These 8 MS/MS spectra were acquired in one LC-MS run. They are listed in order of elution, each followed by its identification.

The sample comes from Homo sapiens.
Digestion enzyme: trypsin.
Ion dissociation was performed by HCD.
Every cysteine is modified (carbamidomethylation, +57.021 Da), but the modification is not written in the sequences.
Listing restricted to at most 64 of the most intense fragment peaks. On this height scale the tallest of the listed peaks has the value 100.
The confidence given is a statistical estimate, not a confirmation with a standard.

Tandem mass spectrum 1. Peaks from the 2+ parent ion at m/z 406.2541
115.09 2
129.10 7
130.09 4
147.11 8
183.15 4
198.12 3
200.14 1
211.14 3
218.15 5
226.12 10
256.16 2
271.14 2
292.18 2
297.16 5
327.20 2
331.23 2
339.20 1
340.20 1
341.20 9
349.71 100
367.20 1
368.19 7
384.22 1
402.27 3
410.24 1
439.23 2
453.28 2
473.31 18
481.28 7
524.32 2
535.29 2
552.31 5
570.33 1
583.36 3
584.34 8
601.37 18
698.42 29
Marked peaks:
y1	147.11
y2	218.15
y3	331.23
y4	402.27
y5	473.31
y6	601.37
y7	698.42
y7²⁺	349.71
b2	211.14
b3	339.20
b4	410.24
b5	481.28
y1-H2O	129.10
y1-NH3	130.09
y2-H2O	200.14
y6-NH3	584.34
y7-NH3²⁺	341.20
a2	183.15
a5	453.28
internal PQ-CO	198.12
internal PQ	226.12
internal AAL	256.16
internal QAA	271.14
internal PQA	297.16
internal AALA	327.20
internal PQAA	368.19
internal QAAL	384.22
internal PQAALA	552.31
Rank 1: IPQAALAK
Est. probability: 99%
Mods: none
Precursor error: -3.3 ppm
Order taken from the database: none

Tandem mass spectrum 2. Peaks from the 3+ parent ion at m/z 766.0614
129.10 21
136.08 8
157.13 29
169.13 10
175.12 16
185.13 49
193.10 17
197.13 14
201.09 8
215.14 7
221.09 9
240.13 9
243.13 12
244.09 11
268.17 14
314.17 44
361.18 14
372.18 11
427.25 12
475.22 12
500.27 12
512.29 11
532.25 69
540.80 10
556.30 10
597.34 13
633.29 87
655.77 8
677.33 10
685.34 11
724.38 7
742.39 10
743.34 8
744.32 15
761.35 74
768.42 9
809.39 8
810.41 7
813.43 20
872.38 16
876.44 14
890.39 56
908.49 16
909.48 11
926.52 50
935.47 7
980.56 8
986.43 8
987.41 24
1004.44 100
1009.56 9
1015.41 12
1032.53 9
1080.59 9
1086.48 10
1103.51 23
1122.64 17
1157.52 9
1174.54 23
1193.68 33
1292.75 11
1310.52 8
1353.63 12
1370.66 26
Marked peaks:
y1	175.12
y3	361.18
y4	475.22
y5	532.25
y6	633.29
y7	761.35
y8	890.39
y9	1004.44
y10	1103.51
y11	1174.54
y13	1370.66
y17²⁺	935.47
b2	185.13
b3	314.17
b4	427.25
b5	556.30
b6	685.34
b7	813.43
b8	926.52
b9²⁺	512.29
b10	1122.64
b11	1193.68
b11²⁺	597.34
b12	1292.75
b14²⁺	768.42
y7-H2O	743.34
y7-NH3	744.32
y8-H2O	872.38
y9-H2O	986.43
y9-NH3	987.41
y10-NH3	1086.48
y11-NH3	1157.52
y13-NH3	1353.63
y13-NH3²⁺	677.33
b8-NH3	909.48
a2	157.13
internal PV-CO	169.13
internal PV	197.13
internal AE	201.09
internal EL-CO	215.14
internal EL	243.13
internal PVA	268.17
internal LEEK	500.27
Rank 1: LAELEEKLPVAVNEQTGNGER
Est. probability: 99%
Mods: none
Precursor error: -3.6 ppm
Order taken from the database: L1-A2, G19-E20

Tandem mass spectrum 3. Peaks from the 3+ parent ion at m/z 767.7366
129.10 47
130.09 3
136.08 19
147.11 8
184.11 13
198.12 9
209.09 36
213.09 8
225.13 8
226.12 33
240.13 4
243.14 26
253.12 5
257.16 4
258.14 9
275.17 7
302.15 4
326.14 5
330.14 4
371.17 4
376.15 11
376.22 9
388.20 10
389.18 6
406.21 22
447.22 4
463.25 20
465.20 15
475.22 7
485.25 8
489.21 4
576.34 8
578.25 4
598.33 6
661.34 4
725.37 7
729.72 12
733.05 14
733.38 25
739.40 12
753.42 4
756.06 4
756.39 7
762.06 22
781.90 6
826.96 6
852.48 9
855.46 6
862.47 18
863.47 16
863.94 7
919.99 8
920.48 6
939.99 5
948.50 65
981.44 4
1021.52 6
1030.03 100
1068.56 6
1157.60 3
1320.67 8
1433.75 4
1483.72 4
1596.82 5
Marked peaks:
y1	147.11
y2	275.17
y3	376.22
y4	463.25
y5	576.34
y6	739.40
y7	852.48
y13²⁺	753.42
y14²⁺	826.96
y15²⁺	862.47
y17²⁺	948.50
y18²⁺	1030.03
y19³⁺	729.72
b2	243.14
b3	406.21
b5	578.25
b13²⁺	725.37
b14²⁺	781.90
y1-H2O	129.10
y1-NH3	130.09
y2-H2O	257.16
y2-NH3	258.14
y17-NH3²⁺	939.99
y18-NH3²⁺	1021.52
b2-H2O	225.13
b2-NH3	226.12
b3-H2O	388.20
b3-NH3	389.18
prec-NH3³⁺	762.06
internal DAFI	447.22
imm Y	136.08
Rank 1: NKYGDAFIRGNNVLYISTQK
Est. probability: 99%
Mods: none
Precursor error: -1.5 ppm
Order taken from the database: G4-D5, I8-V13

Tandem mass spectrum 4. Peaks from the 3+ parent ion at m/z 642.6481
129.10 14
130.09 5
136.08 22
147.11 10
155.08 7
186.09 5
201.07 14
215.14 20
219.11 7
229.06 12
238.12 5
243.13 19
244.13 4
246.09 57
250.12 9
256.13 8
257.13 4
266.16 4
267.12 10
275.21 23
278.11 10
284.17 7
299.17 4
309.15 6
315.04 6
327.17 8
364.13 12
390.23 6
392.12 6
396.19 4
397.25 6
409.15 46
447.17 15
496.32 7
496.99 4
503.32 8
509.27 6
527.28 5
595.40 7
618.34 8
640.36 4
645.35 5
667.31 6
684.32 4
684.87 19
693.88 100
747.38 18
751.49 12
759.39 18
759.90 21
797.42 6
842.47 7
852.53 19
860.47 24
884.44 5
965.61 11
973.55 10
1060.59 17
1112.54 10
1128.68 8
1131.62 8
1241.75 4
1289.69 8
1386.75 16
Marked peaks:
y1	147.11
y2	275.21
y3	390.23
y4	503.32
y5	618.34
y6	747.38
y7	860.47
y8	973.55
y9	1060.59
y10	1131.62
y12	1289.69
y12²⁺	645.35
y13	1386.75
y13²⁺	693.88
y14²⁺	759.39
b2	246.09
b3	409.15
y1-H2O	129.10
y1-NH3	130.09
y13-H2O²⁺	684.87
b2-NH3	229.06
b3-NH3	392.12
internal PG	155.08
internal PGT-H2O	238.12
internal DK	244.13
internal NY-CO	250.12
internal PGT	256.13
internal NY	278.11
internal PGTA	327.17
internal PGTASL	527.28
imm Y	136.08
y14²⁺+i	759.90
Rank 1: MNYMPGTASLIEDIDKK
Est. probability: 99%
Mods: none
Precursor error: -2.6 ppm
Order taken from the database: M1-N2, G6-T7
Probably co-isolated: IEANAGQLYLTGVVVLHK (3+), giving b2 243.13, y2 284.17, y3 397.25, y4 496.32, y5 595.40, y8 852.53, y9 965.61

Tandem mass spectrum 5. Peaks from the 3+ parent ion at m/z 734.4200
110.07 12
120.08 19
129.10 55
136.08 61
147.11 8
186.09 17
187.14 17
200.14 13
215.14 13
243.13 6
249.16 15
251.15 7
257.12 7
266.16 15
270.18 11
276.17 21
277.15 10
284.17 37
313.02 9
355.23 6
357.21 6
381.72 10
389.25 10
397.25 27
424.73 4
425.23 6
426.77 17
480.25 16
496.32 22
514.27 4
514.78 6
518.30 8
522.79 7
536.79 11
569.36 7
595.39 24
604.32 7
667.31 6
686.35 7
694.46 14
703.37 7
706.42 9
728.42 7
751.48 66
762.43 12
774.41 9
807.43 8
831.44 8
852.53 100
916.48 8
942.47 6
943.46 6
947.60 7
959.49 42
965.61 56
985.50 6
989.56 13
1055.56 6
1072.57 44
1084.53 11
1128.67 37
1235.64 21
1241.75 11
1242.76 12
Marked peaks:
y1	147.11
y2	284.17
y3	397.25
y4	496.32
y5	595.39
y6	694.46
y7	751.48
y8	852.53
y8²⁺	426.77
y9	965.61
y10	1128.67
y11	1241.75
b2	276.17
b3	389.25
b4	518.30
b6	703.37
b7	774.41
b8	831.44
b9	959.49
b9²⁺	480.25
b10	1072.57
b10²⁺	536.79
b11	1235.64
y1-H2O	129.10
y2-H2O	266.16
y9-H2O	947.60
b6-NH3	686.35
b9-NH3	942.47
prec-NH3³⁺	728.42
internal AN	186.09
internal LT-CO	187.14
internal LT	215.14
internal IE	243.13
internal LY-CO	249.16
internal LH	251.15
internal ANA	257.12
internal LY	277.15
internal GVVV	355.23
internal TGVV	357.21
imm H	110.07
imm F	120.08
imm Y	136.08
b9-NH3+i	943.46
Rank 1: FKIEANAGQLYLTGVVVLHK selected as M+1
Est. probability: 90%
Mods: none
Order taken from the database: F1-K2, A5-N6

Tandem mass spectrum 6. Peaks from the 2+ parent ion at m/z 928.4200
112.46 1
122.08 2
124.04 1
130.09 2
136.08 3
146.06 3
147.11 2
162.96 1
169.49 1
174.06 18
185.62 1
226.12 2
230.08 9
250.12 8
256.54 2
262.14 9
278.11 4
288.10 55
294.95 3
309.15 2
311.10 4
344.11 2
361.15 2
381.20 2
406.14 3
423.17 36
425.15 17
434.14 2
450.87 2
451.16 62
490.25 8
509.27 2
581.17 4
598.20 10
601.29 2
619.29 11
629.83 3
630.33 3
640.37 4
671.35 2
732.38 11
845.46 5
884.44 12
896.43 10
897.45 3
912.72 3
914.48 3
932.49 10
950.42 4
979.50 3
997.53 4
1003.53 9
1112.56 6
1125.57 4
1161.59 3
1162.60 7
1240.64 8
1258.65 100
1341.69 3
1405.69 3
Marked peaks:
y1	147.11
y2	262.14
y4	490.25
y5	619.29
y6	732.38
y7	845.46
y8	932.49
y9	1003.53
y12	1258.65
y12²⁺	629.83
y13	1405.69
b1	174.06
b2	288.10
b3	451.16
b4	598.20
y1-NH3	130.09
y5-H2O	601.29
y8-H2O	914.48
y12-H2O	1240.64
y13-CH4SO	1341.69
b3-NH3	434.14
b4-NH3	581.17
a1	146.06
a3	423.17
prec-CH4SO²⁺	896.43
internal NY-CO	250.12
internal NY	278.11
internal YM(ox)	311.10
internal NYM(ox)	425.15
imm Y	136.08
y12²⁺+i	630.33
Rank 1: (ac)-MNYM(ox)PGTASLIEDIDK
Est. probability: 99%
Mods: acetylation on the N-terminus and oxidation on M4
Precursor error: -6.7 ppm
Order taken from the database: P5-T7, D13-I14

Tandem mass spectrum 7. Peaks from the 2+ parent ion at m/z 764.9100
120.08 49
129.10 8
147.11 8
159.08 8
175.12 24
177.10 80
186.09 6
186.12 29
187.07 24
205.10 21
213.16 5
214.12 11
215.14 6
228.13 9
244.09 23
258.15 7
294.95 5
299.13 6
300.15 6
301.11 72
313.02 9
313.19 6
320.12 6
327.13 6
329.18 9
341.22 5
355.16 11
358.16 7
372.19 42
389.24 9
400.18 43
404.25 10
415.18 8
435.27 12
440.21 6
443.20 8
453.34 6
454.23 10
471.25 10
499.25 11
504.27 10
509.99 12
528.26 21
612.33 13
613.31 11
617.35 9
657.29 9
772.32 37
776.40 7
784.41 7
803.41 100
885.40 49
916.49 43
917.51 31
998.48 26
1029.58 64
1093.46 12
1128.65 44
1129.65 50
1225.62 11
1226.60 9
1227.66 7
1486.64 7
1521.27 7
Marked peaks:
y1	147.11
y3	389.24
y4	504.27
y5	617.35
y7	803.41
y8	916.49
y9	1029.58
y10	1128.65
b2	187.07
b3	301.11
b4	400.18
b5	499.25
b6	612.33
y1-H2O	129.10
y2-H2O	258.15
a2	159.08
a4	372.19
a5	471.25
internal LGE	300.15
internal NVV	313.19
internal EID	358.16
internal GEID	415.18
y10+i	1129.65
Rank 1: GENVVLLGEIDLEK selected as M+1
Est. probability: 90%
Mods: none
Order taken from the database: G1-E2, G8-E9, L12-E13

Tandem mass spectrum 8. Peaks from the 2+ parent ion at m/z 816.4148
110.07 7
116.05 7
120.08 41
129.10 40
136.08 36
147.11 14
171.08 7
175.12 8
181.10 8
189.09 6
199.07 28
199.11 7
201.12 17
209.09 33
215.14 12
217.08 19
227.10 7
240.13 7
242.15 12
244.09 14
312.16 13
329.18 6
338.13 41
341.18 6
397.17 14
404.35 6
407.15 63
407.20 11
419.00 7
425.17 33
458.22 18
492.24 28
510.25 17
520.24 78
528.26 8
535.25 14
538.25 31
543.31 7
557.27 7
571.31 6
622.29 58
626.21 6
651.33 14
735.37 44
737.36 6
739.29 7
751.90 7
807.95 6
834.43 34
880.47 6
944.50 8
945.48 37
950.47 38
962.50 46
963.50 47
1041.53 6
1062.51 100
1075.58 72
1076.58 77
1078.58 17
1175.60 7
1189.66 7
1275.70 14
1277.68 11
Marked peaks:
y1	147.11
y3	407.20
y4	535.25
y5	622.29
y6	735.37
y7	834.43
y8	962.50
y9	1075.58
y11	1275.70
b2	227.10
y1-H2O	129.10
b2-H2O	209.09
b3-H2O	338.13
b4-H2O	425.17
b5-H2O	538.25
b6-H2O	651.33
b10-H2O	1078.58
a2	199.11
internal LSQ	329.18
y8+i	963.50
y9+i	1076.58
Rank 1: EPESILQVLSQMEK selected as M+1
Est. probability: 90%
Mods: none
Order taken from the database: E1-P2, S4-I5, M12-E13